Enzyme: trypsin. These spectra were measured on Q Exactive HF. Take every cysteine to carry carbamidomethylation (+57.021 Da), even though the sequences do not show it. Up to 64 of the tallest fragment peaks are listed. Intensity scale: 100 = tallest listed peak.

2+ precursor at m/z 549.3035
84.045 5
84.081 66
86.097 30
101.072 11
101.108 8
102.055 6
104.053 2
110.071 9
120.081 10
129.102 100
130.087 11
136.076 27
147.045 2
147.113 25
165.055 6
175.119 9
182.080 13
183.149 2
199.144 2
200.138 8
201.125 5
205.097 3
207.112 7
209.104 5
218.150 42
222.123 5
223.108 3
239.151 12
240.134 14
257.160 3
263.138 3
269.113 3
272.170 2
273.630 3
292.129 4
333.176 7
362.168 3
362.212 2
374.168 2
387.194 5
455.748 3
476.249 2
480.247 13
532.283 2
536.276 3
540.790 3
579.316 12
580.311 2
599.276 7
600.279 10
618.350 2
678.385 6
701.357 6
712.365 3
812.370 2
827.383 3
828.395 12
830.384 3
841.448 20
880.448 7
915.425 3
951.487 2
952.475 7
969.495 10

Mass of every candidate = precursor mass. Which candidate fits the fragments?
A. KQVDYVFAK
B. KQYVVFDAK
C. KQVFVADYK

Final answer: B, KQYVVFDAK. In terms of matched b and y ions, the counts are 8 for A, 13 for B and 6 for C.

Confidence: near certain
Identified fragments: y1 (147.113), y2 (218.150), y3 (333.176), y4 (480.247), y5 (579.316), y6 (678.385), y7 (841.448), y8 (969.495), b2 (257.160), b5 (618.350), b7 (880.448), b8 (951.487), b8²⁺ (476.249), y1-H2O (129.102), y1-NH3 (130.087), y2-H2O (200.138), y2-NH3 (201.125), y8-NH3 (952.475), b2-H2O (239.151), b2-NH3 (240.134), a1 (101.108), precursor-NH3²⁺ (540.790), internal-VFD (362.168), Imm-Q-NH3 (84.045), Imm-K-NH3 (84.081), Imm-Q (101.072), Imm-F (120.081), Imm-Y (136.076)